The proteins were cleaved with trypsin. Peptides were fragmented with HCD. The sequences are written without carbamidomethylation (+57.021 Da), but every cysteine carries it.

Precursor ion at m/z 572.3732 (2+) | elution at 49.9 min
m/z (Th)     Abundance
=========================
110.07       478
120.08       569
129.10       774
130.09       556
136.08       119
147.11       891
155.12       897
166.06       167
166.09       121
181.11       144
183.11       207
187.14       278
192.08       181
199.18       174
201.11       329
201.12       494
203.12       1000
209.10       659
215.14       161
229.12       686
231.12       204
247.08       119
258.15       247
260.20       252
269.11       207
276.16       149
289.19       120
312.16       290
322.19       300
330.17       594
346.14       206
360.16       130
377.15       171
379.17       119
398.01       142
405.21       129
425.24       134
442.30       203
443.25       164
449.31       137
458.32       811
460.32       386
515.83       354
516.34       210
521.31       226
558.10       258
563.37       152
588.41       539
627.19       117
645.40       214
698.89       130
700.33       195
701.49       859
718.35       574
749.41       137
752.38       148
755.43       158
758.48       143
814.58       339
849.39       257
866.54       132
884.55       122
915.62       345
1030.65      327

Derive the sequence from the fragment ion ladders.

Precursor m/z = 572.3732, charge = 2+, neutral mass = 1142.732 Da.

Reading from the C-terminal end, the y series starts at water plus a proton (19.018):
y1 147.11: +128.09 = K
y2 260.20: +113.09 = L/I
y4 460.32: +200.12 = a mass that would fit L/I + S, or T + V
y5 588.41: +128.09 = K
y6 701.49: +113.08 = L/I
y7 814.58: +113.09 = L/I
y8 915.62: +101.04 = T
y9 1030.65: +115.03 = D
Gap between the last y ion and the whole peptide (MH+): 113.09 = L/I

Series: b; read from: N-terminus; start: a proton (1.007):
b2 229.12: +228.11 = a mass that would fit D + L/I, or E + V, or M + P
b3 330.17: +101.05 = T
b4 443.25: +113.08 = L/I
b(n) 884.55: +441.30 = unidentified residues
From the last b ion to the whole peptide (MH+ - H2O): 241.18 = a mass that would fit K + L/I

Together the steps give LDTLLK{200.12}LK, with each open stretch written as its mass. L is written for L/I.

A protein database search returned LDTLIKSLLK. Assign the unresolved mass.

200.12: SL, 200.116 by calculation
Total: 1142.727 Da calculated, 1142.732 Da from the precursor.

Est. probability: 0.99
Ion assignments: y1+ at 147.11; y2+ at 260.20; y4+ at 460.32; y5+ at 588.41; y6+ at 701.49; y7+ at 814.58; y8+ at 915.62; y8++ at 458.32; y9+ at 1030.65; y9++ at 515.83; b2+ at 229.12; b3+ at 330.17; b4+ at 443.25; b8+ at 884.55; y1-H2O+ at 129.10; y1-NH3+ at 130.09; y4-H2O+ at 442.30; y8-H2O++ at 449.31; b3-H2O+ at 312.16; b4-H2O+ at 425.24; b8-H2O+ at 866.54; a2+ at 201.12; prec-H2O++ at 563.37; TL-CO internal at 187.14; TL internal at 215.14